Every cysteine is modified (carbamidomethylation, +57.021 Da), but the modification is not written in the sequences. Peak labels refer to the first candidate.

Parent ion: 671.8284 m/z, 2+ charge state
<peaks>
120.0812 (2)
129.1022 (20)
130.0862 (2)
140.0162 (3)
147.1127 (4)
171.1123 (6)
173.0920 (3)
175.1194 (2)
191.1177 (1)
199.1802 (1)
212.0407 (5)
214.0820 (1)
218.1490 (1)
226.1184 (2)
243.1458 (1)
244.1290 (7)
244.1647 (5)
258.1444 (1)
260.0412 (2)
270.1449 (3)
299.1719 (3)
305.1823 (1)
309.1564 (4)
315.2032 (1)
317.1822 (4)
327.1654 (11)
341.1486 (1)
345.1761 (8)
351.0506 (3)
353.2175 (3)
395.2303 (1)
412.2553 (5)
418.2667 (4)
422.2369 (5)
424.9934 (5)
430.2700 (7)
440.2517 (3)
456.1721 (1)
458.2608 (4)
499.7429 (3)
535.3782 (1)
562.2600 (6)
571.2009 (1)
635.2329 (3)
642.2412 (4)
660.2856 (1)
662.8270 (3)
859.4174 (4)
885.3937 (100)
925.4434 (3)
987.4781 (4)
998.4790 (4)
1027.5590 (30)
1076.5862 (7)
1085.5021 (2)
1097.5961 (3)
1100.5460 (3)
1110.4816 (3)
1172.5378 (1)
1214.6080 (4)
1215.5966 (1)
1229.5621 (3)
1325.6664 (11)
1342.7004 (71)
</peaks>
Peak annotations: {"y1-H2O": 129.1022, "y1-NH3": 130.0862, "y1": 147.1127, "b2": 171.1123, "y2": 244.1647, "b3": 258.1444, "y3": 315.2032, "a4": 317.1822, "b4-H2O": 327.1654, "b4": 345.1761, "b5-H2O": 440.2517, "internal PQDD": 456.1721, "b5": 458.2608, "y9++": 499.7429, "internal PQDDD": 571.2009, "y6": 660.2856, "prec-H2O++": 662.8270, "y8": 885.3937, "y9": 998.4790, "y10": 1085.5021, "y11": 1172.5378, "y12": 1229.5621}
Candidate sequences:
1. IGSSLPQDDDAPK - 0.99
PTMs: none
Elemental formula: C56H91N15O23
Calculated monoisotopic mass: 1341.6412 Da
Error: +0.8 ppm
Intensity explained: 45%
Backbone bonds with an ion: 9 of 12
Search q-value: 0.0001
Protein match: Transforming acidic coiled-coil-containing protein 2 (TACC2, O95359)
Protein's organism: Homo sapiens
Neutral mass: 1341.642 Da

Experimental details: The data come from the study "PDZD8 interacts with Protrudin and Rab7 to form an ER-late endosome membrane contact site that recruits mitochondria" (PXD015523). Species sampled: Homo sapiens. DSP-crosslinked HCT116 lysates; antibody pull-down on protein G magnetic beads, on-column trypsin digestion, C18 StageTips; 50 cm PepMap column, 140 min gradient, Q Exactive Plus, data-dependent top-10 HCD; MaxQuant/Andromeda peak lists. The sample: strain: HCT116; material: cells; treatment: DSP crosslinking; extract: immunoprecipitation, on-bead tryptic digest. The enzyme used for digestion was trypsin. Note that the instrument was Q Exactive Plus. Peaks come from MaxQuant's processed lists, in which most multiply charged fragments are given as 1+.